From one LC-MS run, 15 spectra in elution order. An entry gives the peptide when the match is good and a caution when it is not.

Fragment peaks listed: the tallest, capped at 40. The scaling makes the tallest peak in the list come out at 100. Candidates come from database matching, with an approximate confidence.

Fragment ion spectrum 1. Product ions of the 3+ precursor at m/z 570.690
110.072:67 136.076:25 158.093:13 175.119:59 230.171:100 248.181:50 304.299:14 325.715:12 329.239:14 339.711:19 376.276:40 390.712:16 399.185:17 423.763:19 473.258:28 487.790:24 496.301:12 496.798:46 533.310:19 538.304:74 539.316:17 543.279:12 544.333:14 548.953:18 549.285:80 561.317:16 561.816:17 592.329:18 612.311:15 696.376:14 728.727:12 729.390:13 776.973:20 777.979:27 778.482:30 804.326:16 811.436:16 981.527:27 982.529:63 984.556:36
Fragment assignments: 376.28 y1 +K[TMT6plex] | 533.31 b5++ | 496.30 y7-NH3++ | 110.07 immonium H | 230.17 whole tag
Putative peptide: [TMT6plex]-DK[TMT6plex]PEHVGLK[TMT6plex] [90%]
Mods: a TMT 6/10/11-plex tag on the N-terminus, a TMT 6/10/11-plex tag on K2 and a TMT 6/10/11-plex tag on K9
Elemental formula: C69[13C]12H135N16[15N]3O20
Intensity explained: 21%
From protein: Iron-sulfur cluster assembly 1 homolog, mitochondrial (Isca1, Q80W96)
Stretches of unproven order: D1-H5, V6-L8

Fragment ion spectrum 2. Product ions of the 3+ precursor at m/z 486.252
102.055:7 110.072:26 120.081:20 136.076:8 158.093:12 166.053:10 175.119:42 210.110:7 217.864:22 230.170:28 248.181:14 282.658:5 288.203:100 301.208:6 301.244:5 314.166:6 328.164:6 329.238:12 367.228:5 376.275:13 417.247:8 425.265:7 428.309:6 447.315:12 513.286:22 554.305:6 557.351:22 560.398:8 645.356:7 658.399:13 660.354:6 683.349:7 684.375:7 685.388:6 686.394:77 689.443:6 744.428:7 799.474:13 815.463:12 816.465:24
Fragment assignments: 175.12 y1 +R | 288.20 y2 +L | 425.27 y3 +H | 554.31 y4 +E | 683.35 y5 +E | 301.21 b1 +[TMT6plex]-A | 513.29 b3 +PD | 660.35 b4 +F | 158.09 y1-NH3 | 102.06 immonium E | 110.07 immonium H | 120.08 immonium F | 230.17 whole tag
Putative peptide: [TMT6plex]-APDFNEEHLR [99%]
Mods: a TMT 6/10/11-plex tag on the N-terminus
Elemental formula: C61[13C]4H98N17[15N]O20
Intensity explained: 46%
Stretches of unproven order: P2-D3

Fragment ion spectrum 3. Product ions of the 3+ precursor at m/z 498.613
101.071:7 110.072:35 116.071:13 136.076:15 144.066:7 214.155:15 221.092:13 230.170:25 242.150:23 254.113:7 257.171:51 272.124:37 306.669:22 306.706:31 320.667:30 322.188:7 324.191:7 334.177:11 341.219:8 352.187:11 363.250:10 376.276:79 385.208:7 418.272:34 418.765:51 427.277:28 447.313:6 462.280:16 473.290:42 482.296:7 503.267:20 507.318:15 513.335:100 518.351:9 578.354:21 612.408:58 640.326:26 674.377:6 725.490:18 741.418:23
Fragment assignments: 376.28 y1 +K[TMT6plex] | 507.32 y2 +M | 578.35 y3 +A | 741.42 y4 +Y | 503.27 b3 +[TMT6plex]-DTG | 640.33 b4 +H | 320.67 b4++ | 110.07 immonium H | 136.08 immonium Y | 230.17 whole tag
Putative peptide: [TMT6plex]-DTGHIYAMK[TMT6plex] [99%]
Mods: a TMT 6/10/11-plex tag on the N-terminus and a TMT 6/10/11-plex tag on K9
Elemental formula: C61[13C]8H110N14[15N]2O18S
Intensity explained: 30%
From protein: non-specific serine/threonine protein kinase (Stk38l, A0ABK0LVI7)
Stretches of unproven order: D1-G3

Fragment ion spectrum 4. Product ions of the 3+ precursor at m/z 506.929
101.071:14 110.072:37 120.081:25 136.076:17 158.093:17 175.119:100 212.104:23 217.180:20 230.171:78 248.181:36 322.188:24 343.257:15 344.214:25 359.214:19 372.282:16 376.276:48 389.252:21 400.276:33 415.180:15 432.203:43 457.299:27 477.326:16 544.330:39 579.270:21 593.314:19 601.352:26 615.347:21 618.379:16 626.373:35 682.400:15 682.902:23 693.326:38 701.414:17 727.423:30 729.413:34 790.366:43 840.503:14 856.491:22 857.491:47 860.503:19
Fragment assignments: 175.12 y1 +R | 432.20 y3 +PC[Carbamidomethyl] | 579.27 y4 +F | 790.37 y6 +PN | 344.21 b1 +[TMT6plex]-N | 457.30 b2 +L | 544.33 b3 +S | 601.35 b4 +G | 729.41 b5 +Q | 158.09 y1-NH3 | 415.18 y3-NH3 | 701.41 a5 | 101.07 immonium Q | 120.08 immonium F | 230.17 whole tag
Putative peptide: [TMT6plex]-NLSGQPNFPC[Carbamidomethyl]R [99%]
Mods: a TMT 6/10/11-plex tag on the N-terminus and carbamidomethylation on C10
Elemental formula: C62[13C]4H104N19[15N]O19S
Intensity explained: 46%
Stretches of unproven order: P6-N7, P9-C10

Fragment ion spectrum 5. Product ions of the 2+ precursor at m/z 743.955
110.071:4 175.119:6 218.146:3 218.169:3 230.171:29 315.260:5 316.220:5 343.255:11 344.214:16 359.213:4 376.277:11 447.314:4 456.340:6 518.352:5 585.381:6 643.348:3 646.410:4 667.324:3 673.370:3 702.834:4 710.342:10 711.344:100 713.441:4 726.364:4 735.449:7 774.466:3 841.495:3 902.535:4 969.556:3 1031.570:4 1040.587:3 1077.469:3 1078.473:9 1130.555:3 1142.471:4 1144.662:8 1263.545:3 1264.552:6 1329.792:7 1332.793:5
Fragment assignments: 376.28 y1 +K[TMT6plex] | 447.31 y2 +A | 518.35 y3 +A | 646.41 y4 +Q | 774.47 y5 +Q | 902.54 y6 +Q | 1031.57 y7 +E | 1144.66 y8 +L | 343.26 b1 +[TMT6plex]-I | 456.34 b2 +L | 585.38 b3 +E | 713.44 b4 +Q | 841.50 b5 +Q | 969.56 b6 +Q | 1040.59 b7 +A | 315.26 a1 | 230.17 whole tag
Putative peptide: [TMT6plex]-ILEQQQAAK[TMT6plex] [99%]
Mods: a TMT 6/10/11-plex tag on the N-terminus and a TMT 6/10/11-plex tag on K9
Elemental formula: C60[13C]8H117N15[15N]2O19
Intensity explained: 34%
Stretches of unproven order: none

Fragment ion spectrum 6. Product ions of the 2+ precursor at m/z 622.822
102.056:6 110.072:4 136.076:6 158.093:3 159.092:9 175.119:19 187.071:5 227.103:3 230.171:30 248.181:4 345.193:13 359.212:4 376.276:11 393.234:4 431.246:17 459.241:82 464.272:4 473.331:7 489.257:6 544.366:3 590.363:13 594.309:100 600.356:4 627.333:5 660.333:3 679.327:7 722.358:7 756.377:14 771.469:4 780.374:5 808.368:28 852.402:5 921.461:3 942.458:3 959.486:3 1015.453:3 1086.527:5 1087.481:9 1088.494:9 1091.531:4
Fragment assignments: 175.12 y1 +R | 489.26 y3 +WQ | 852.40 y6 +AYE | 393.23 b1 +[TMT6plex]-Y | 464.27 b2 +A | 627.33 b3 +Y | 756.38 b4 +E | 942.46 b5 +W | 158.09 y1-NH3 | 102.06 immonium E | 136.08 immonium Y | 159.09 immonium W | 230.17 whole tag
Putative peptide: [TMT6plex]-YAYEWQR [90%]
Mods: a TMT 6/10/11-plex tag on the N-terminus
Elemental formula: C56[13C]4H82N13[15N]O15
Intensity explained: 24%
From protein: Synergin gamma (Synrg, Q9JKC9)
Stretches of unproven order: none

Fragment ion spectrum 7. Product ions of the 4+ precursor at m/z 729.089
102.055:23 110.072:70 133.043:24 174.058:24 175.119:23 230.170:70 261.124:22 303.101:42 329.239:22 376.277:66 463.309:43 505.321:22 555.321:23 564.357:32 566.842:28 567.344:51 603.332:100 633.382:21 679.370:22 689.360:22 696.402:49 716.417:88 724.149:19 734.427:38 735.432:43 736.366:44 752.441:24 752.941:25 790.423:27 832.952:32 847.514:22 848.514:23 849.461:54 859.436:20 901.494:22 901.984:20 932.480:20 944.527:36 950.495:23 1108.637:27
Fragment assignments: 175.12 y1 +R | 603.33 b4 | 716.42 b5 +I | 944.53 b7 +ID | 102.06 immonium E | 110.07 immonium H | 230.17 whole tag
Putative peptide: [TMT6plex]-TASNIIDVSAADSQGMEQHEYM[Oxidation]DR [35%] / [TMT6plex]-TASNIIDVSAADSQGM[Oxidation]EQHEYMDR [25%] / other [40%]
Too few site-determining ions to place the modification firmly.

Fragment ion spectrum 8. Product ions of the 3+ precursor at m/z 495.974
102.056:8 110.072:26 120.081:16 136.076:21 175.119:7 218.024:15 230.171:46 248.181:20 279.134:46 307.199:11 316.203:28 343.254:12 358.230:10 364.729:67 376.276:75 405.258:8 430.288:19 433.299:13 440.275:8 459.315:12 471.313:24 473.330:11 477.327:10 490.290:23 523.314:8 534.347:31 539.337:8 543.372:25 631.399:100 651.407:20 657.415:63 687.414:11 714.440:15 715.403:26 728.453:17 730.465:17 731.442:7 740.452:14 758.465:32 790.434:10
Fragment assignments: 376.28 y1 +K[TMT6plex] | 477.33 y2 +T | 534.35 y3 +G | 631.40 y4 +P | 316.20 y4++ | 728.45 y5 +P | 364.73 y5++ | 343.25 b1 +[TMT6plex]-I | 430.29 b2 +S | 543.37 b3 +L | 657.42 b4 +N | 758.47 b5 +T | 459.32 y2-H2O | 307.20 y4-H2O++ | 740.45 b5-H2O | 730.47 a5 | 230.17 whole tag
Putative peptide: [TMT6plex]-ISLNTPPGTK[TMT6plex] [99%]
Mods: a TMT 6/10/11-plex tag on the N-terminus and a TMT 6/10/11-plex tag on K10
Elemental formula: C61[13C]8H118N14[15N]2O19
Intensity explained: 62%
From protein: Tudor domain-containing protein 3 (Tdrd3, Q66HC1)
Stretches of unproven order: none

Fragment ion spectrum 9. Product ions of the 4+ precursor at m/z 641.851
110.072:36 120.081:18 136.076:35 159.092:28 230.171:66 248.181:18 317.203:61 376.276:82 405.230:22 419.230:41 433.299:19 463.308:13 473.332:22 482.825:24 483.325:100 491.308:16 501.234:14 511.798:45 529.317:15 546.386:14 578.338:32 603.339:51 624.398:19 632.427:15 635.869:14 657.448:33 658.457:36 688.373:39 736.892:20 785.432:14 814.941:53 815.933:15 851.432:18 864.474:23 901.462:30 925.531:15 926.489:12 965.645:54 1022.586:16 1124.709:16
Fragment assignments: 376.28 y1 +K[TMT6plex] | 635.87 y6++ | 736.89 y8++ +SD | 814.94 y10++ +GV | 864.47 y11++ +V | 603.34 b3 +[TMT6plex]-EML | 419.23 b5++ +PH | 110.07 immonium H | 120.08 immonium F | 230.17 whole tag
Putative peptide: [TMT6plex]-EMLPHVGVSDFC[Carbamidomethyl]ETK[TMT6plex]K[TMT6plex] [90%]
Mods: a TMT 6/10/11-plex tag on the N-terminus, carbamidomethylation on C12, a TMT 6/10/11-plex tag on K15 and a TMT 6/10/11-plex tag on K16
Elemental formula: C105[13C]12H189N24[15N]3O32S2
Intensity explained: 33%
From protein: DNA-directed RNA polymerase subunit beta (Polr2b, A6JCV0)
Stretches of unproven order: E1-L3, P4-H5, G7-V8, S9-D10, F11-K15

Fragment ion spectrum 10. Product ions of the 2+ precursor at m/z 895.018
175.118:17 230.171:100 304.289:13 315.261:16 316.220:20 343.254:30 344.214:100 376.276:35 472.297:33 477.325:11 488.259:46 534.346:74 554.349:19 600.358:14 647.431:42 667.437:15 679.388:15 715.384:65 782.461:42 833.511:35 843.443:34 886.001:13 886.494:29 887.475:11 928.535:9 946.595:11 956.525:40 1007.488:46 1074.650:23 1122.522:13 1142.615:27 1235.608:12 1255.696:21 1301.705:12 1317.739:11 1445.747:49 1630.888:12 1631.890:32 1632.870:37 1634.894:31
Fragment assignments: 376.28 y1 +K[TMT6plex] | 477.33 y2 +T | 534.35 y3 +G | 647.43 y4 +I | 833.51 y5 +W | 946.60 y6 +L | 1074.65 y7 +Q | 1317.74 y9 +QD | 343.25 b1 +[TMT6plex]-L | 472.30 b2 +E | 600.36 b3 +Q | 715.38 b4 +D | 843.44 b5 +Q | 956.53 b6 +L | 1142.62 b7 +W | 1255.70 b8 +I | 315.26 a1 | 928.54 a6 | 230.17 whole tag
Putative peptide: [TMT6plex]-LEQDQLWIGTK[TMT6plex] [99%]
Mods: a TMT 6/10/11-plex tag on the N-terminus and a TMT 6/10/11-plex tag on K11
Elemental formula: C76[13C]8H135N17[15N]2O23
Intensity explained: 52%
From protein: Ubiquitin domain-containing protein UBFD1 (Ubfd1, A6I8V8)
Stretches of unproven order: none

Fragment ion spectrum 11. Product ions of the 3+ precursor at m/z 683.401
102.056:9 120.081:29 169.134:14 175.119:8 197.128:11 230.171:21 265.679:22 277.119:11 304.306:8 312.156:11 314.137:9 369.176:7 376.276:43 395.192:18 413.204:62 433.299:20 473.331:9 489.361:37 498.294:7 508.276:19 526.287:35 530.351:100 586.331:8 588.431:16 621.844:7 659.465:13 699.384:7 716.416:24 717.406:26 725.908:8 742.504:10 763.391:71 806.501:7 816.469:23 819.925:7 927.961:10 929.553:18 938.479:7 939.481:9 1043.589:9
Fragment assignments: 376.28 y1 +K[TMT6plex] | 489.36 y2 +I | 588.43 y3 +V | 659.47 y4 +A | 806.50 y5 +M[Oxidation] | 717.41 b5 | 816.47 b6 +V | 929.55 b7 +L | 1043.59 b8 +N | 742.50 y5-CH4SO | 699.38 b5-H2O | 102.06 immonium E | 230.17 whole tag
Putative peptide: [TMT6plex]-TEGLSVLNQAM[Oxidation]AVIK[TMT6plex] [99%]
Mods: a TMT 6/10/11-plex tag on the N-terminus, oxidation on M11 and a TMT 6/10/11-plex tag on K15
Elemental formula: C84[13C]8H160N20[15N]2O27S
Intensity explained: 30%
From protein: Eukaryotic translation initiation factor 2 subunit 1 (Eif2s1, P68101)
Stretches of unproven order: T1-S5, Q9-A10

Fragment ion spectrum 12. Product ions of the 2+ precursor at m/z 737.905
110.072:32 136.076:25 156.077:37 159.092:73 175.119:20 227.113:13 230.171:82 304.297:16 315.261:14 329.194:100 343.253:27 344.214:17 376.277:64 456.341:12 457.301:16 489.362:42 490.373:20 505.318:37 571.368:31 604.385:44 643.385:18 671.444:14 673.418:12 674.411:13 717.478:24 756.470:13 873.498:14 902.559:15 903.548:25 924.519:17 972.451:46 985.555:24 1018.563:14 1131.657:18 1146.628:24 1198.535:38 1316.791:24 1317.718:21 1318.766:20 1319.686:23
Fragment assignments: 175.12 y1 +R | 329.19 y3 +GP | 344.21 b1 +[TMT6plex]-N | 457.30 b2 +L | 643.39 b3 +W | 756.47 b4 +L | 903.55 b5 +F | 1146.63 b7 +QD | 159.09 immonium W | 230.17 whole tag
Putative peptide: [TMT6plex]-NLWLFQDGPR [99%]
Mods: a TMT 6/10/11-plex tag on the N-terminus
Elemental formula: C66[13C]4H104N17[15N]O17
Intensity explained: 34%
Stretches of unproven order: Q6-D7, G8-P9

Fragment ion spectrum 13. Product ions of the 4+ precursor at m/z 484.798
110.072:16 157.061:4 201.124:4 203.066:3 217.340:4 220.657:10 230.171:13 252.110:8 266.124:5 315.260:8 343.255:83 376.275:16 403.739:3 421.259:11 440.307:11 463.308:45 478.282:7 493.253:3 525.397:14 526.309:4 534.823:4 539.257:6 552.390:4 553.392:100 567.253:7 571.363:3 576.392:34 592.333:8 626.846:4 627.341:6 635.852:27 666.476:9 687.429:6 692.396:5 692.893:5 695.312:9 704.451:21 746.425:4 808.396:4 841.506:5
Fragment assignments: 376.28 y1 +K[TMT6plex] | 463.31 y2 +S | 576.39 y3 +I | 704.45 y4 +Q | 841.51 y5 +H | 421.26 y5++ | 478.28 y6++ +N | 534.82 y7++ +L | 592.33 y8++ +D | 635.85 y9++ +S | 692.40 y10++ +L | 343.26 b1 +[TMT6plex]-I | 440.31 b2 +P | 553.39 b3 +L | 666.48 b4 +L | 687.43 y4-NH3 | 526.31 y7-NH3++ | 626.85 y9-H2O++ | 627.34 y9-NH3++ | 315.26 a1 | 525.40 a3 | 201.12 internal LS | 203.07 internal SD | 252.11 internal NH | 266.12 internal HQ | 493.25 internal LNHQ | 110.07 immonium H | 230.17 whole tag | 692.89 y10++ 13C
Putative peptide: [TMT6plex]-IPLLSDLNHQISK[TMT6plex] [99%]
Mods: a TMT 6/10/11-plex tag on the N-terminus and a TMT 6/10/11-plex tag on K13
Elemental formula: C82[13C]8H152N20[15N]2O24
Intensity explained: 89%
From protein: Peroxiredoxin-4 (Prdx4, Q9Z0V5)
Stretches of unproven order: none

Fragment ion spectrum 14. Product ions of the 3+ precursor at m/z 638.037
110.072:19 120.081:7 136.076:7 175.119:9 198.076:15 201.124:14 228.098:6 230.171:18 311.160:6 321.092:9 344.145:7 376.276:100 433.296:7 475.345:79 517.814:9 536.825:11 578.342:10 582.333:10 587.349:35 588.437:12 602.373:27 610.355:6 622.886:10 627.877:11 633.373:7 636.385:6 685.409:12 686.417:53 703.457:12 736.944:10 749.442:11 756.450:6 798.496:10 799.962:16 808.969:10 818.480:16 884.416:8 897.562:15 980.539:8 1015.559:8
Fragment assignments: 376.28 y1 +K[TMT6plex] | 602.37 y3 +PE | 749.44 y4 +F | 685.41 b4 | 798.50 b5 +L | 897.56 b6 +V | 517.81 b7++ +H | 582.33 b8++ +E | 110.07 immonium H | 120.08 immonium F | 230.17 whole tag
Putative peptide: [TMT6plex]-NILDLVHEFPEK[TMT6plex] [99%]
Mods: a TMT 6/10/11-plex tag on the N-terminus and a TMT 6/10/11-plex tag on K12
Elemental formula: C83[13C]8H144N18[15N]2O24
Intensity explained: 36%
From protein: Oxidoreductase NAD-binding domain-containing protein 1 (Oxnad1, A6KFX2)
Stretches of unproven order: N1-D4, P10-E11

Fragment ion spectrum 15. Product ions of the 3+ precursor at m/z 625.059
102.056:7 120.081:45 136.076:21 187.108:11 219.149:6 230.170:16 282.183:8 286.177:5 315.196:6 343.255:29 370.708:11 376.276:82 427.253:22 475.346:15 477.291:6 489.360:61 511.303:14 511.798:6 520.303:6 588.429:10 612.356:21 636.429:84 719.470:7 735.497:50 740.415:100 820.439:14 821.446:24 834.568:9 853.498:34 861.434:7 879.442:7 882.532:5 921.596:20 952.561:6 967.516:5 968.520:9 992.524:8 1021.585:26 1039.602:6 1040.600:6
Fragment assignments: 376.28 y1 +K[TMT6plex] | 489.36 y2 +I | 636.43 y3 +F | 735.50 y4 +V | 834.57 y5 +V | 921.60 y6 +S | 343.26 b1 +[TMT6plex]-I | 612.36 b4 +PGD | 740.42 b5 +Q | 853.50 b6 +I | 952.56 b7 +V | 1039.60 b8 +S | 1021.59 b8-H2O | 187.11 internal VS | 286.18 internal VSV | 120.08 immonium F | 230.17 whole tag | 1040.60 b8 13C
Putative peptide: [TMT6plex]-IPGDQIVSVVFIK[TMT6plex] [99%]
Mods: a TMT 6/10/11-plex tag on the N-terminus and a TMT 6/10/11-plex tag on K13
Elemental formula: C83[13C]8H151N17[15N]2O22
Intensity explained: 73%
From protein: Heparan sulfate proteoglycan 2 (Hspg2, F1LTJ5)
Stretches of unproven order: P2-D4

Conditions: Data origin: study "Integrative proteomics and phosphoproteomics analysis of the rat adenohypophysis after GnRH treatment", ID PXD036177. Origin (species): Rattus norvegicus. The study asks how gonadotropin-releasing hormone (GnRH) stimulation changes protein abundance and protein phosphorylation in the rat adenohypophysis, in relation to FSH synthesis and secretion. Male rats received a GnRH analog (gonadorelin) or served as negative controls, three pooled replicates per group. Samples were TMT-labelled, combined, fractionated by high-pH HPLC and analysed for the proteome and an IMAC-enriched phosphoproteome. Sample details: material: adenohypophysis; multiplexed conditions: negative control and GnRH (gonadorelin) treated. Protein cleavage by trypsin. Instrument and fragmentation method: Q Exactive HF, HCD.